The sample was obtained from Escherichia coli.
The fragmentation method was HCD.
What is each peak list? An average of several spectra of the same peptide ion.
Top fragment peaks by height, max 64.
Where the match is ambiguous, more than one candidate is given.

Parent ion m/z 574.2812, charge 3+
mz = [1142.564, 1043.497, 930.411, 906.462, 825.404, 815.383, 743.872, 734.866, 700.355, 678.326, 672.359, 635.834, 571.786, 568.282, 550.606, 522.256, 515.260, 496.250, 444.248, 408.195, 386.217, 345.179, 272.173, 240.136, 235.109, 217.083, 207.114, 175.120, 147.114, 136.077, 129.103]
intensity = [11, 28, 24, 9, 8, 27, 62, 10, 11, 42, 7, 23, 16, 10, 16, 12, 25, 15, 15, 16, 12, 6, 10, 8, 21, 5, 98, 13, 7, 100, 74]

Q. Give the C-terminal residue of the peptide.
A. Residue: arginine (R).

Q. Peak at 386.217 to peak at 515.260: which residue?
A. The spacing of 129.043 matches glutamate (E), whose residue mass is 129.043.

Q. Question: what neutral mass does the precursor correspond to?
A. It is 1719.822 Da, since (m/z − 1.00728) × 3 gives that value.

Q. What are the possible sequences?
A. AYSEKVIDHYENPR
Certainty: almost certain

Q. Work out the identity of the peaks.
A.
136.077 Imm-Y
175.120 y1
207.114 a2
217.083 internal-SE
235.109 b2
272.173 y2
345.179 internal-SEK
386.217 y3
408.195 y6^2
444.248 internal-SEKV
496.250 y12^3
515.260 y4
550.606 y13^3
568.282 p-H2O^3
571.786 y9^2
635.834 y10^2
700.355 y11^2
734.866 y12-H2O^2
743.872 y12^2
815.383 y6
825.404 y13^2
906.462 b8
930.411 y7
1142.564 y9